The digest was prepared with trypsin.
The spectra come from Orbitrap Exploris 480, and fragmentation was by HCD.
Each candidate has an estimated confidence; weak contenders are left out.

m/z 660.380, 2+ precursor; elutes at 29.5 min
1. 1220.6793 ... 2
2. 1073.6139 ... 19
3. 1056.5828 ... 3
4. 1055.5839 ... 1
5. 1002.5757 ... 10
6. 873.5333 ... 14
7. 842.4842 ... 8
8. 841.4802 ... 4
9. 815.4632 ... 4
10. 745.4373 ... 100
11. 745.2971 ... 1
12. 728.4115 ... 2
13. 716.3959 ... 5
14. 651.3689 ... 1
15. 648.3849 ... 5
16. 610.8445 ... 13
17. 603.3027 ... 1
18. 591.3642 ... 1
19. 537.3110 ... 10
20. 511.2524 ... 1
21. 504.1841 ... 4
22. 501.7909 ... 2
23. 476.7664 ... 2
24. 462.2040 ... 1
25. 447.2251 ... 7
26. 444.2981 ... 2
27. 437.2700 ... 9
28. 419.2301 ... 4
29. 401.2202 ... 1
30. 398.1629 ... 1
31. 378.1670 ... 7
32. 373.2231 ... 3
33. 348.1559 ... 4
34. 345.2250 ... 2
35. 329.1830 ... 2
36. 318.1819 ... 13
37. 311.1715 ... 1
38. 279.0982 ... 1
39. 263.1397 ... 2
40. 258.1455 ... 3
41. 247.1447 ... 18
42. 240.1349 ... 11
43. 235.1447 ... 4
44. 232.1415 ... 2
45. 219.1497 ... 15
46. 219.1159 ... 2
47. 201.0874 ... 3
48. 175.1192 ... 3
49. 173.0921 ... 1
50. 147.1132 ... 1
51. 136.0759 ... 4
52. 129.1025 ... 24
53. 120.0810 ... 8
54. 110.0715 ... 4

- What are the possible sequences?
  VFAEKPGFVIGR
Confidence: very high

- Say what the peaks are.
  {"120.0810": "Imm-F", "173.0921": "int. AE-CO", "175.1192": "y_1", "201.0874": "int. AE", "219.1497": "a_2", "232.1415": "y_2", "240.1349": "int. EK-H2O", "247.1447": "b_2", "258.1455": "int. EK", "311.1715": "int. AEK-H2O", "318.1819": "b_3", "329.1830": "int. AEK", "345.2250": "y_3", "348.1559": "int. FAE", "373.2231": "y_7++", "401.2202": "int. PGFV", "419.2301": "a_4", "437.2700": "y_8++", "444.2981": "y_4", "447.2251": "b_4", "501.7909": "y_9++", "537.3110": "y_10++", "591.3642": "y_5", "610.8445": "y_11++", "648.3849": "y_6", "651.3689": "precursor-H2O++", "728.4115": "y_7-NH3", "745.4373": "y_7", "873.5333": "y_8", "1002.5757": "y_9", "1056.5828": "y_10-NH3", "1073.6139": "y_10", "1220.6793": "y_11"}

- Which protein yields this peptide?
  Small ribosomal subunit protein uS3 (rps3, Q6LXE7, Methanococcus maripaludis), residues 45 to 56.

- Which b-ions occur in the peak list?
  b2, b3 and b4.

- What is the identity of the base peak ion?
  It is y_7 at m/z 745.4373: the last 7 residues (PGFVIGR), charge 1+.